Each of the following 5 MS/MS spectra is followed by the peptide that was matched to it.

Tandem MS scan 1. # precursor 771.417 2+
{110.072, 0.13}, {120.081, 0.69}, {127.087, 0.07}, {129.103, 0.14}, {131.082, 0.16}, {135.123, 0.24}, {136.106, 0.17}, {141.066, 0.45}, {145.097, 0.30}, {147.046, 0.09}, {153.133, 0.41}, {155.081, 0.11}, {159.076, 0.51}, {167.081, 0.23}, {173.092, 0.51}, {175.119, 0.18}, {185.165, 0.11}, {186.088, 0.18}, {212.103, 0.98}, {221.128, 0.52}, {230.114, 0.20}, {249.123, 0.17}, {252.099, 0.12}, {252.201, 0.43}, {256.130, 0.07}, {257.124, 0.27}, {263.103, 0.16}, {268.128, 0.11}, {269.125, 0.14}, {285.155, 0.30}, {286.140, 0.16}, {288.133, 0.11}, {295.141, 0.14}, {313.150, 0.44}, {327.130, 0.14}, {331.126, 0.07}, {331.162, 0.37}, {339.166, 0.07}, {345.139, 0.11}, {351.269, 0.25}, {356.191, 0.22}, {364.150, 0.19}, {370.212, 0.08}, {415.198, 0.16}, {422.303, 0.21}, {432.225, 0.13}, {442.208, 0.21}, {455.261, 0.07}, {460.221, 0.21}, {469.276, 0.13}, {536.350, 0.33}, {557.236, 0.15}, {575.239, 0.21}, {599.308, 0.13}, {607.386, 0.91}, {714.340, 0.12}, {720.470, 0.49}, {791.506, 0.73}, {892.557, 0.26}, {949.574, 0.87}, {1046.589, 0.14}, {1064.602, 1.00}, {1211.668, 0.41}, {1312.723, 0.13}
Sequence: GTATFDGTAIANAVVK(+6.02) [99%]
Modified residues: a heavy SILAC label on K16
Cleavages seen: 14 of 15
Explained peaks:
{110.072, 0.13} <unassigned>, {120.081, 0.69} <immonium F>, {127.087, 0.07} <unassigned>, {129.103, 0.14} <unassigned>, {131.082, 0.16} <a2>, {135.123, 0.24} <y1-H2O>, {136.106, 0.17} <y1-NH3>, {141.066, 0.45} <b2-H2O>, {145.097, 0.30} <TA-CO internal>, {147.046, 0.09} <unassigned>, {153.133, 0.41} <y1>, {155.081, 0.11} <TA-H2O internal>, {159.076, 0.51} <b2>, {167.081, 0.23} <unassigned>, {173.092, 0.51} <TA internal>, {175.119, 0.18} <unassigned>, {185.165, 0.11} <unassigned>, {186.088, 0.18} <AN internal>, {212.103, 0.98} <b3-H2O>, {221.128, 0.52} <TF-CO internal>, {230.114, 0.20} <b3>, {249.123, 0.17} <TF internal>, {252.099, 0.12} <unassigned>, {252.201, 0.43} <y2>, {256.130, 0.07} <unassigned>, {257.124, 0.27} <ANA internal>, {263.103, 0.16} <FD internal>, {268.128, 0.11} <unassigned>, {269.125, 0.14} <unassigned>, {285.155, 0.30} <NAV internal>, {286.140, 0.16} <unassigned>, {288.133, 0.11} <unassigned>, {295.141, 0.14} <unassigned>, {313.150, 0.44} <b4-H2O>, {327.130, 0.14} <unassigned>, {331.126, 0.07} <unassigned>, {331.162, 0.37} <b4>, {339.166, 0.07} <unassigned>, {345.139, 0.11} <DGTA internal>, {351.269, 0.25} <y3>, {356.191, 0.22} <ANAV internal>, {364.150, 0.19} <TFD internal>, {370.212, 0.08} <unassigned>, {415.198, 0.16} <unassigned>, {422.303, 0.21} <y4>, {432.225, 0.13} <unassigned>, {442.208, 0.21} <unassigned>, {455.261, 0.07} <unassigned>, {460.221, 0.21} <b5-H2O>, {469.276, 0.13} <unassigned>, {536.350, 0.33} <y5>, {557.236, 0.15} <unassigned>, {575.239, 0.21} <unassigned>, {599.308, 0.13} <unassigned>, {607.386, 0.91} <y6>, {714.340, 0.12} <unassigned>, {720.470, 0.49} <y7>, {791.506, 0.73} <y8>, {892.557, 0.26} <y9>, {949.574, 0.87} <y10>, {1046.589, 0.14} <y11-H2O>, {1064.602, 1.00} <y11>, {1211.668, 0.41} <y12>, {1312.723, 0.13} <y13>

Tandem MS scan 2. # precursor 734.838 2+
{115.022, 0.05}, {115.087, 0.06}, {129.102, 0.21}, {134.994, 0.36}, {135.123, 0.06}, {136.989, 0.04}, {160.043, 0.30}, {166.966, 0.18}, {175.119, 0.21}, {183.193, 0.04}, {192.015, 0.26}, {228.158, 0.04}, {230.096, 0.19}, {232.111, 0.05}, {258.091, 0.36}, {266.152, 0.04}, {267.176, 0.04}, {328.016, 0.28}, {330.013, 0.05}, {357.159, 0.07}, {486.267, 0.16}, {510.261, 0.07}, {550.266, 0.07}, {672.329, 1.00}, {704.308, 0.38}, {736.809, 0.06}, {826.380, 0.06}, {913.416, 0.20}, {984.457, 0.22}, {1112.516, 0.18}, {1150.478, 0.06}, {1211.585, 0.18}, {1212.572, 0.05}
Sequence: PC(+57.02)VQASSTSTSTSR [90%]
Modified residues: carbamidomethylation on C2
Cleavages seen: 5 of 13
Explained peaks:
{115.022, 0.05} <unassigned>, {115.087, 0.06} <unassigned>, {129.102, 0.21} <unassigned>, {134.994, 0.36} <unassigned>, {135.123, 0.06} <unassigned>, {136.989, 0.04} <unassigned>, {160.043, 0.30} <unassigned>, {166.966, 0.18} <unassigned>, {175.119, 0.21} <y1>, {183.193, 0.04} <unassigned>, {192.015, 0.26} <unassigned>, {228.158, 0.04} <unassigned>, {230.096, 0.19} <a2>, {232.111, 0.05} <unassigned>, {258.091, 0.36} <b2>, {266.152, 0.04} <unassigned>, {267.176, 0.04} <unassigned>, {328.016, 0.28} <unassigned>, {330.013, 0.05} <unassigned>, {357.159, 0.07} <b3>, {486.267, 0.16} <unassigned>, {510.261, 0.07} <unassigned>, {550.266, 0.07} <unassigned>, {672.329, 1.00} <unassigned>, {704.308, 0.38} <unassigned>, {736.809, 0.06} <unassigned>, {826.380, 0.06} <unassigned>, {913.416, 0.20} <y9>, {984.457, 0.22} <y10>, {1112.516, 0.18} <y11>, {1150.478, 0.06} <unassigned>, {1211.585, 0.18} <y12>, {1212.572, 0.05} <unassigned>

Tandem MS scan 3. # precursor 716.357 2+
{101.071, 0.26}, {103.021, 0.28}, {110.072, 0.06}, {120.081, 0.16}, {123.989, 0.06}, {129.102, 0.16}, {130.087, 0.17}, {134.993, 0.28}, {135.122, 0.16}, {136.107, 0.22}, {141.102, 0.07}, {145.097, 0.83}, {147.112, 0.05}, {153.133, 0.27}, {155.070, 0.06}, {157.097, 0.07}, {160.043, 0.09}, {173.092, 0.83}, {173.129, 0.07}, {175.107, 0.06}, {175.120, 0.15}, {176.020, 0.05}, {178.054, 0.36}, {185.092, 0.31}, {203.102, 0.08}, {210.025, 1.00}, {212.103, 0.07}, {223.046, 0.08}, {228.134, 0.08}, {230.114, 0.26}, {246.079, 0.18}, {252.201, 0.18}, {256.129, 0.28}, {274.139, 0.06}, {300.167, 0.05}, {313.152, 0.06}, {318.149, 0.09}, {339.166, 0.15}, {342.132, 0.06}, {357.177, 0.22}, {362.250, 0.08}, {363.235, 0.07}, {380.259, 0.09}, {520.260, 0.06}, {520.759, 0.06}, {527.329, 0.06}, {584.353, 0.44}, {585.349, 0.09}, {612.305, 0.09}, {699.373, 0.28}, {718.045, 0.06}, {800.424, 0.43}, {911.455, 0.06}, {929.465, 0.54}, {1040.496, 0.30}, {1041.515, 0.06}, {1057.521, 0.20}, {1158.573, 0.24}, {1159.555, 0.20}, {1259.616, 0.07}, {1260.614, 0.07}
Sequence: TATTQETDGFQVK(+6.02) [99%]
Modified residues: a heavy SILAC label on K13
Cleavages seen: 11 of 12
Explained peaks:
{101.071, 0.26} <immonium Q>, {103.021, 0.28} <unassigned>, {110.072, 0.06} <unassigned>, {120.081, 0.16} <immonium F>, {123.989, 0.06} <unassigned>, {129.102, 0.16} <unassigned>, {130.087, 0.17} <unassigned>, {134.993, 0.28} <unassigned>, {135.122, 0.16} <y1-H2O>, {136.107, 0.22} <y1-NH3>, {141.102, 0.07} <unassigned>, {145.097, 0.83} <a2>, {147.112, 0.05} <unassigned>, {153.133, 0.27} <y1>, {155.070, 0.06} <unassigned>, {157.097, 0.07} <unassigned>, {160.043, 0.09} <unassigned>, {173.092, 0.83} <b2>, {173.129, 0.07} <unassigned>, {175.107, 0.06} <TT-CO internal>, {175.120, 0.15} <unassigned>, {176.020, 0.05} <unassigned>, {178.054, 0.36} <unassigned>, {185.092, 0.31} <TT-H2O internal>, {203.102, 0.08} <TT internal>, {210.025, 1.00} <unassigned>, {212.103, 0.07} <TQ-H2O internal>, {223.046, 0.08} <unassigned>, {228.134, 0.08} <QV internal>, {230.114, 0.26} <TQ internal>, {246.079, 0.18} <unassigned>, {252.201, 0.18} <y2>, {256.129, 0.28} <b3-H2O>, {274.139, 0.06} <b3>, {300.167, 0.05} <unassigned>, {313.152, 0.06} <unassigned>, {318.149, 0.09} <unassigned>, {339.166, 0.15} <unassigned>, {342.132, 0.06} <unassigned>, {357.177, 0.22} <b4-H2O>, {362.250, 0.08} <y3-H2O>, {363.235, 0.07} <y3-NH3>, {380.259, 0.09} <y3>, {520.260, 0.06} <y9-H2O^2+>, {520.759, 0.06} <y9-NH3^2+>, {527.329, 0.06} <y4>, {584.353, 0.44} <y5>, {585.349, 0.09} <unassigned>, {612.305, 0.09} <unassigned>, {699.373, 0.28} <y6>, {718.045, 0.06} <unassigned>, {800.424, 0.43} <y7>, {911.455, 0.06} <y8-H2O>, {929.465, 0.54} <y8>, {1040.496, 0.30} <y9-NH3>, {1041.515, 0.06} <unassigned>, {1057.521, 0.20} <y9>, {1158.573, 0.24} <y10>, {1159.555, 0.20} <unassigned>, {1259.616, 0.07} <y11>, {1260.614, 0.07} <y11 isotope>

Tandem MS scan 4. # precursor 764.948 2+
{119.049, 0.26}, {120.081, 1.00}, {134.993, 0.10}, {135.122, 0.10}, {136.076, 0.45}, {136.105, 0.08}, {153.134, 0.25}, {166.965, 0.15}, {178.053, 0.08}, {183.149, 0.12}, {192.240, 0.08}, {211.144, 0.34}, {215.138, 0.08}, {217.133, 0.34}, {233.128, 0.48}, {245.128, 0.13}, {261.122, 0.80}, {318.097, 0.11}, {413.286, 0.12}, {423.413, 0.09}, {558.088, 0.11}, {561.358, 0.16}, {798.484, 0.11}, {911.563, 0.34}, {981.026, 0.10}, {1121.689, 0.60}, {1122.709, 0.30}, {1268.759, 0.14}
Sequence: YPFPILINSAFLK(+6.02) [99%]
Modified residues: a heavy SILAC label on K13
Cleavages seen: 6 of 12
Explained peaks:
{119.049, 0.26} <unassigned>, {120.081, 1.00} <immonium F>, {134.993, 0.10} <unassigned>, {135.122, 0.10} <y1-H2O>, {136.076, 0.45} <immonium Y>, {136.105, 0.08} <y1-NH3>, {153.134, 0.25} <y1>, {166.965, 0.15} <unassigned>, {178.053, 0.08} <unassigned>, {183.149, 0.12} <PI-CO internal>, {192.240, 0.08} <unassigned>, {211.144, 0.34} <PI internal>, {215.138, 0.08} <unassigned>, {217.133, 0.34} <PF-CO internal>, {233.128, 0.48} <a2>, {245.128, 0.13} <PF internal>, {261.122, 0.80} <b2>, {318.097, 0.11} <unassigned>, {413.286, 0.12} <y3>, {423.413, 0.09} <unassigned>, {558.088, 0.11} <unassigned>, {561.358, 0.16} <y10^2+>, {798.484, 0.11} <y7>, {911.563, 0.34} <y8>, {981.026, 0.10} <unassigned>, {1121.689, 0.60} <y10>, {1122.709, 0.30} <unassigned>, {1268.759, 0.14} <y11>

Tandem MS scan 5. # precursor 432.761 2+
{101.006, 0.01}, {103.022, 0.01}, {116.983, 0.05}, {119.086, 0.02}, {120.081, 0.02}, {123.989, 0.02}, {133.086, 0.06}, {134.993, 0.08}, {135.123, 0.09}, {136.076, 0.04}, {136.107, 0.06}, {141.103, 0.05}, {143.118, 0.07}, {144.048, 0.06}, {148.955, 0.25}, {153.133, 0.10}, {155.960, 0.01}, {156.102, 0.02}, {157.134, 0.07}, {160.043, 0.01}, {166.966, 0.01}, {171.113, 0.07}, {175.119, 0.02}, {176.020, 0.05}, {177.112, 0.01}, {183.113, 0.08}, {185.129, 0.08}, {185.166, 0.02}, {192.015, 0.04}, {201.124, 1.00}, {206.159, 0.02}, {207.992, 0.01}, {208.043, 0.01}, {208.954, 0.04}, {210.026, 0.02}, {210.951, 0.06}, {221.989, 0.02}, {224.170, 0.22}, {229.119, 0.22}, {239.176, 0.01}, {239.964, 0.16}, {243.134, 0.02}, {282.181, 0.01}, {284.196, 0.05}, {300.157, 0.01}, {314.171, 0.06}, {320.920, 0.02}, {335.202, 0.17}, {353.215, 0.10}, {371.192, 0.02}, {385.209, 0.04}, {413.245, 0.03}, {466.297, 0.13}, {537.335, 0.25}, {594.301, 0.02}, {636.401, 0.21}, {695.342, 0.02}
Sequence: DLVAIEAK(+6.02) [99%]
Modified residues: a heavy SILAC label on K8
Cleavages seen: 6 of 7
Explained peaks:
{101.006, 0.01} <unassigned>, {103.022, 0.01} <unassigned>, {116.983, 0.05} <unassigned>, {119.086, 0.02} <unassigned>, {120.081, 0.02} <unassigned>, {123.989, 0.02} <unassigned>, {133.086, 0.06} <unassigned>, {134.993, 0.08} <unassigned>, {135.123, 0.09} <y1-H2O>, {136.076, 0.04} <unassigned>, {136.107, 0.06} <y1-NH3>, {141.103, 0.05} <unassigned>, {143.118, 0.07} <VA-CO internal>, {144.048, 0.06} <unassigned>, {148.955, 0.25} <unassigned>, {153.133, 0.10} <y1>, {155.960, 0.01} <unassigned>, {156.102, 0.02} <unassigned>, {157.134, 0.07} <AI-CO internal>, {160.043, 0.01} <unassigned>, {166.966, 0.01} <unassigned>, {171.113, 0.07} <VA internal>, {175.119, 0.02} <unassigned>, {176.020, 0.05} <unassigned>, {177.112, 0.01} <unassigned>, {183.113, 0.08} <unassigned>, {185.129, 0.08} <AI internal>, {185.166, 0.02} <unassigned>, {192.015, 0.04} <unassigned>, {201.124, 1.00} <a2>, {206.159, 0.02} <y2-H2O>, {207.992, 0.01} <unassigned>, {208.043, 0.01} <unassigned>, {208.954, 0.04} <unassigned>, {210.026, 0.02} <unassigned>, {210.951, 0.06} <unassigned>, {221.989, 0.02} <unassigned>, {224.170, 0.22} <y2>, {229.119, 0.22} <b2>, {239.176, 0.01} <unassigned>, {239.964, 0.16} <unassigned>, {243.134, 0.02} <IE internal>, {282.181, 0.01} <unassigned>, {284.196, 0.05} <LVA internal>, {300.157, 0.01} <unassigned>, {314.171, 0.06} <AIE internal>, {320.920, 0.02} <unassigned>, {335.202, 0.17} <y3-H2O>, {353.215, 0.10} <y3>, {371.192, 0.02} <unassigned>, {385.209, 0.04} <AIEA internal>, {413.245, 0.03} <unassigned>, {466.297, 0.13} <y4>, {537.335, 0.25} <y5>, {594.301, 0.02} <unassigned>, {636.401, 0.21} <y6>, {695.342, 0.02} <unassigned>

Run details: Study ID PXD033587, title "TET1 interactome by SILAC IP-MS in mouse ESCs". In terms of species, the sample is from Mus musculus. The study asks whether TET1 has catalytic activity-independent functions at bivalent genes in mouse embryonic stem cells by mapping its protein interactome. FLAG-tagged TET1 immunoprecipitates were compared with empty-vector immunoprecipitates by SILAC, in two label-swapped biological replicates. Conditions of this sample: material: embryonic stem cells; silac mix: Tet1 FLAG IP (light) vs empty vector IP (heavy). Proteolysis: trypsin. The fragmentation method was HCD, and the measurements were made on LTQ Orbitrap Velos.